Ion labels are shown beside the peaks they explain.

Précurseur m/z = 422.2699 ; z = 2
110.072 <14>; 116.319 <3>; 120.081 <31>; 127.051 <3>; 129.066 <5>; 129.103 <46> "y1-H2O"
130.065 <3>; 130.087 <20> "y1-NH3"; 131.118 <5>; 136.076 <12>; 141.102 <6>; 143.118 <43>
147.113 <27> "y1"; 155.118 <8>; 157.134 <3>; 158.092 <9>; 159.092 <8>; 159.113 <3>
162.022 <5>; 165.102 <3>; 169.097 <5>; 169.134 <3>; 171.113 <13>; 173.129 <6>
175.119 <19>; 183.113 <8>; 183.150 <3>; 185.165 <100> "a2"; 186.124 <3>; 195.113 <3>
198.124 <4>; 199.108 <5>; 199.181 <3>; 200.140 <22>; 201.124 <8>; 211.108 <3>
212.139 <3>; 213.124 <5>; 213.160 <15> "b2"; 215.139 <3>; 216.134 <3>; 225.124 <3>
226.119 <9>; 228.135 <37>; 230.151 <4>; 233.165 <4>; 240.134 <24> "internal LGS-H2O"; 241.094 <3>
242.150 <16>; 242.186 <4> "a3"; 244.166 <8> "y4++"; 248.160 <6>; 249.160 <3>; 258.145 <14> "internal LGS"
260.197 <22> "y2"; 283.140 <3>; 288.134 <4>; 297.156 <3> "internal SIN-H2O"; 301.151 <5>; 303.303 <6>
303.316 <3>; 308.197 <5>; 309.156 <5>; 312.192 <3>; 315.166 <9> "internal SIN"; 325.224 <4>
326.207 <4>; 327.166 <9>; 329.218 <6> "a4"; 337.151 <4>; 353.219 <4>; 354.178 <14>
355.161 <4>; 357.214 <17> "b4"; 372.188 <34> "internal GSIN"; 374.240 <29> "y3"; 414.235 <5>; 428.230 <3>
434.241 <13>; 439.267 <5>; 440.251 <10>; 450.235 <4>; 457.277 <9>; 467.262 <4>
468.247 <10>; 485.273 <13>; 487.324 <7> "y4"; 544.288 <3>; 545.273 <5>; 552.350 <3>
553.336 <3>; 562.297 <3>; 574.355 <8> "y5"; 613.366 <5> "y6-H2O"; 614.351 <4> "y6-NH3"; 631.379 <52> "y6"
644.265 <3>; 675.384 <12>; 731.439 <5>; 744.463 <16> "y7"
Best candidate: VLGSINIK
ID confidence: 0.99
Modifications: none | Molecular formula: C38H70N10O11 | Error: +3.2 ppm | Share of listed intensity explained: 46% | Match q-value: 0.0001 | Taxon: Mus musculus | Precursor neutral mass: 842.525 Da | Residues the ladder does not order: none

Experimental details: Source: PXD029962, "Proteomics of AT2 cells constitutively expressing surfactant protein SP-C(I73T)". The sample comes from Mus musculus. Sample details: strain: C57BL/6J; material: isolated lung alveolar type 2 cells; genotype: wild type (WT/CreERT). Proteolytic enzyme: trypsin. How were the spectra acquired? On Q Exactive HF, using HCD.